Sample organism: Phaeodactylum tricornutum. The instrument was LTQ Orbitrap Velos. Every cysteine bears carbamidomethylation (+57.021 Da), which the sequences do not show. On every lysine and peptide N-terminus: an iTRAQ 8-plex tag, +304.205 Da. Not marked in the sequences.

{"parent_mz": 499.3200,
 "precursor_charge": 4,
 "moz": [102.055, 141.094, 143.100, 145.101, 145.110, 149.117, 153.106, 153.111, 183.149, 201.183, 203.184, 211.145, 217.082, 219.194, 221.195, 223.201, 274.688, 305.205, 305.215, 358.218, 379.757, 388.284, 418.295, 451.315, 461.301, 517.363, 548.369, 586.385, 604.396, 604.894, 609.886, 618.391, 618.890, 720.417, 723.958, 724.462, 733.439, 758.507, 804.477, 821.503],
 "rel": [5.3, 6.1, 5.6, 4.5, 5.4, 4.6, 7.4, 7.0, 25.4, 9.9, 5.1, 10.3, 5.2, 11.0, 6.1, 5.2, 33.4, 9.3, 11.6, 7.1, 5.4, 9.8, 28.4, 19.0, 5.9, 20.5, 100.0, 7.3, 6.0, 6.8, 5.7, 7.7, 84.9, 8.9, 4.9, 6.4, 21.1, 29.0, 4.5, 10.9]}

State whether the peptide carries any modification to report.
Nope.

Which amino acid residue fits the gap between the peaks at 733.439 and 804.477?
The interval measures 71.038 and matches alanine (A), residue mass 71.037.

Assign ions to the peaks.
y1 451.315 | y2 548.369 | y2²⁺ 274.688 | y4 758.507 | y4²⁺ 379.757 | b1 418.295 | b2 517.363 | b3 604.396 | b4 733.439 | b5 804.477 | b6²⁺ 618.890 | b8²⁺ 723.958 | b3-H2O 586.385 | b6-H2O²⁺ 609.886 | internal PL-CO 183.149 | internal PL 211.145 | internal SE 217.082 | internal SEAK 720.417 | imm E 102.055 | cleaved tag 305.215 | b8²⁺ M+1 724.462

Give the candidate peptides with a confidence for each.
LVSEAKPLPK
Estimated confidence: 99%
Alternatives: -

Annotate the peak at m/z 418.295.
Peak m/z 418.295 -> b1: the first residue (L), charge 1+.

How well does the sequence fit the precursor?
Against the calculated m/z of 499.3249, the error is -9.8 ppm.

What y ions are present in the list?
y1, y2 and y4.

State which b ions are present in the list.
b1, b2, b3, b4, b5, b6 and b8.